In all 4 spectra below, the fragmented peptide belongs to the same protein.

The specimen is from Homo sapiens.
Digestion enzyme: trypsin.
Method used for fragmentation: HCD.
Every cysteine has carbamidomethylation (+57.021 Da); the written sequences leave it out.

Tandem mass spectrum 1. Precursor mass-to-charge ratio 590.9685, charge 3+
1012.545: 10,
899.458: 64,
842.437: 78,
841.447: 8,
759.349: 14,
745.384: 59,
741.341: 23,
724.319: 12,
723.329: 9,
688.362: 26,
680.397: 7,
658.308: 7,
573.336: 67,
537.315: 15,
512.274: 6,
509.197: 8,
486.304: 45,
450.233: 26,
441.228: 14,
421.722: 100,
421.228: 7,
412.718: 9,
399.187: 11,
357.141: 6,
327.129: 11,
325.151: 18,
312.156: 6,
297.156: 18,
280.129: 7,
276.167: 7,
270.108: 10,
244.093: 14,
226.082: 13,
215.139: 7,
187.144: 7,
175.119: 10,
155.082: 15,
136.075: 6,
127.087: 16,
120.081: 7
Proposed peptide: ENVSDLTLGPGN(+0.98)SPITR
Match probability: 99%
What each peak is: y1 = 175.119, y2 = 276.167, y4 = 486.304, y5 = 573.336, y6 = 688.362, y7 = 745.384, y8 = 842.437, y8^2 = 421.722, y9 = 899.458, y9^2 = 450.233, y10 = 1012.545, b2 = 244.093, b6 = 658.308, b7 = 759.349, y8-18^2 = 412.718, y9-18^2 = 441.228, b2-18 = 226.082, b3-18 = 325.151, b7-18 = 741.341, int. GP-28 = 127.087, int. GP = 155.082, int. LT-28 = 187.144, int. LT = 215.139, int. PGN(+0.98) = 270.108, int. GPGN(+0.98) = 327.129, int. PGN(+0.98)S = 357.141

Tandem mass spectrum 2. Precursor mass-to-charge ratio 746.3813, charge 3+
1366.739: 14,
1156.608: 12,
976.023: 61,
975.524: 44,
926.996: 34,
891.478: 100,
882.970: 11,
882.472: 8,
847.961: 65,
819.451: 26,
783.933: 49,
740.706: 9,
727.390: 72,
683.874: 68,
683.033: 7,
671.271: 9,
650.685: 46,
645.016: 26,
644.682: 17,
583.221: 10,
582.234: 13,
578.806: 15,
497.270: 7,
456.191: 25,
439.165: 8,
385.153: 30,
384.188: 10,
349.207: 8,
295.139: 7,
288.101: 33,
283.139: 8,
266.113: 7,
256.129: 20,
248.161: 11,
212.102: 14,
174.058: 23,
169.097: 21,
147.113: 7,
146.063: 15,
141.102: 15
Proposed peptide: (+42.01)-MNPASGALSPLPRPNGTANTTK
Match probability: 99%
What each peak is: y1 = 147.113, y2 = 248.161, y3 = 349.207, y11 = 1156.608, y11^2 = 578.806, y13 = 1366.739, y13^2 = 683.874, y14^2 = 727.390, y15^2 = 783.933, y16^2 = 819.451, y17^2 = 847.961, y18^2 = 891.478, y19^2 = 926.996, y20^2 = 975.524, y20^3 = 650.685, b1 = 174.058, b2 = 288.101, b3 = 385.153, b4 = 456.191, y18-18^2 = 882.472, y18-17^2 = 882.970, b4-17 = 439.165, b6-18 = 582.234, b6-17 = 583.221, a1 = 146.063, parent-17^3 = 740.706, int. PA-28 = 141.102, int. PA = 169.097, int. NP = 212.102, int. PAS = 256.129, int. NPA = 283.139, int. PASGA = 384.188, int. PASGAL = 497.270, y20^2 M+1 = 976.023

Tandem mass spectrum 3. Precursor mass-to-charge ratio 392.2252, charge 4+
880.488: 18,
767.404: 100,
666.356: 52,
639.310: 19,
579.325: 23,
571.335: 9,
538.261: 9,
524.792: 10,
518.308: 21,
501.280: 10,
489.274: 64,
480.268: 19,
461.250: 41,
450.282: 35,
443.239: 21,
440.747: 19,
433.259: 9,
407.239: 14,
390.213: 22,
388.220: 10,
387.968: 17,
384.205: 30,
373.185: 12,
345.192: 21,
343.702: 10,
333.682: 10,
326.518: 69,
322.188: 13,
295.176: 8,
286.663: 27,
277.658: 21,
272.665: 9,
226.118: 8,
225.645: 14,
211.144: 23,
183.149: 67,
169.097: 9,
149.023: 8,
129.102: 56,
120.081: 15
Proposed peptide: KGGFKAPITSEFRK
Match probability: 99%
What each peak is: y3 = 450.282, y3^2 = 225.645, y4 = 579.325, y5 = 666.356, y5^2 = 333.682, y6 = 767.404, y6^2 = 384.205, y7 = 880.488, y7^2 = 440.747, y8^2 = 489.274, y8^3 = 326.518, y9^2 = 524.792, b4 = 390.213, b5 = 518.308, b6^2 = 295.176, b7^2 = 343.702, y1-18 = 129.102, y3-17 = 433.259, y8-18^2 = 480.268, b2-17 = 169.097, b3-17 = 226.118, b4-17 = 373.185, b5-17 = 501.280, b6-18 = 571.335, b6-17^2 = 286.663, parent-17^4 = 387.968, int. PI-28 = 183.149, int. PI = 211.144, F immonium = 120.081, parent-17^4 M+1 = 388.220

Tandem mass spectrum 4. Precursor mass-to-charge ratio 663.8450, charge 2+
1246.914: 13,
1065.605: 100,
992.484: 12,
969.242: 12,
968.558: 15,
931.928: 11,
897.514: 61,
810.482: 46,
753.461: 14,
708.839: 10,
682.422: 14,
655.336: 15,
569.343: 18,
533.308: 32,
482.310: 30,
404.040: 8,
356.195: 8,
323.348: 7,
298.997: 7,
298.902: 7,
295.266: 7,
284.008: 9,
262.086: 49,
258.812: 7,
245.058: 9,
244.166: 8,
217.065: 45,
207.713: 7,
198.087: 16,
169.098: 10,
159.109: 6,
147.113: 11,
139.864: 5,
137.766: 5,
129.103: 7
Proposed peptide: M(+15.99)NPASGALSPLPR
Match probability: 99%
What each peak is: y4 = 482.310, y5 = 569.343, y6 = 682.422, y7 = 753.461, y8 = 810.482, y9 = 897.514, y10 = 968.558, y11 = 1065.605, y11^2 = 533.308, b2 = 262.086, b2-64 = 198.087, b2-17 = 245.058, parent-17^2 = 655.336, int. PA = 169.098

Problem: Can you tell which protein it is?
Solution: AMMECR1-like protein (AMMECR1L, Q6DCA0).

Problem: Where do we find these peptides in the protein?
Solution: ENVSDLTLGPGNSPITR (62-78), MNPASGALSPLPR (79-91), MNPASGALSPLPRPNGTANTTK (79-100), KGGFKAPITSEFRK (255-268).

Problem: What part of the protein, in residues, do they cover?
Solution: The peptides cover 53 of the 310 residues, i.e. 17%.